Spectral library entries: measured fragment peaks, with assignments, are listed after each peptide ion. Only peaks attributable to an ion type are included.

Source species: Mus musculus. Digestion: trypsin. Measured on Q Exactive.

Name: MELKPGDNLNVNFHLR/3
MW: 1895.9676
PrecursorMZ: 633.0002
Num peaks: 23
158.093 16 y1-NH3
175.120 95 y1
233.097 57 a2
261.092 89 b2
270.110 15 internal PGD
288.205 26 y2
374.177 18 b3
384.154 23 internal PGDN
425.264 20 y3
497.239 18 internal PGDNL
572.336 39 y4
611.282 14 internal PGDNLN
627.331 14 precursor-NH3+++
669.347 15 y5-NH3
686.377 100 y5
689.850 27 y12-NH3++
698.365 46 y12++
762.407 15 y13++
762.912 19 y13++ isotope
874.464 11 y15-H2O++
882.467 19 y7-NH3
885.418 31 b8
899.490 73 y7
Posterior probability: 99%

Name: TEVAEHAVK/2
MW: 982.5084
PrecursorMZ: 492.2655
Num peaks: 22
72.082 49 imm V
74.061 42 a1
84.046 16 imm E-H2O
84.082 58 imm K-NH3
102.056 19 imm E
110.072 40 imm H
129.103 29 y1-H2O
130.087 13 y1-NH3
147.114 21 y1
203.104 100 a2
209.105 18 internal HA
231.099 73 b2
317.221 8 y3
320.139 11 internal AEH-H2O
338.147 20 internal AEH
377.219 12 y7++
409.185 18 internal AEHA
437.218 10 internal VAEH
454.281 16 y4
483.260 8 precursor-H2O++
654.363 32 y6
753.435 34 y7
Posterior probability: 98%

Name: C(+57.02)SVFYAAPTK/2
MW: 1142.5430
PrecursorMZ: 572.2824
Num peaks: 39
84.082 23 imm K-NH3
120.082 33 imm F
129.103 32 y1-H2O
130.087 15 y1-NH3
133.044 42 a1
136.077 50 imm Y
147.114 35 y1
159.114 7 internal SV-CO
169.099 7 internal AP
171.114 10 internal PT-CO
187.109 6 internal SV
199.109 13 internal PT
219.152 4 internal VF-CO
220.076 43 a2
230.061 29 b2-H2O
230.150 6 y2-H2O
235.107 4 internal YA
240.135 5 internal AAP
247.145 6 internal VF
248.071 40 b2
248.162 15 y2
283.148 6 internal FY-CO
306.145 5 internal YAA
311.140 11 internal FY
319.144 5 a3
327.205 14 y3-H2O
329.130 46 b3-H2O
334.180 4 internal SVF
345.216 100 y3
347.141 23 b3
382.179 10 internal FYA
410.210 4 internal VFY
416.253 28 y4
487.291 23 y5
563.275 7 precursor-H2O++
650.354 27 y6
797.425 45 y7
896.493 18 y8
983.520 11 y9
Posterior probability: 99%

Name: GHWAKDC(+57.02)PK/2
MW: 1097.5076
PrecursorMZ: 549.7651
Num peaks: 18
84.082 21 imm K-NH3
110.073 7 imm H
129.103 22 y1-H2O
147.114 8 y1
167.094 28 a2
177.078 7 b2-H2O
195.089 100 b2
200.141 39 internal AK
226.157 5 y2-H2O
244.168 9 y2
381.169 17 b3
404.196 10 y3
452.207 7 b4
519.229 7 y4
647.321 9 y5
718.360 17 y6
886.419 5 y7-H2O
904.440 32 y7
Posterior probability: 99%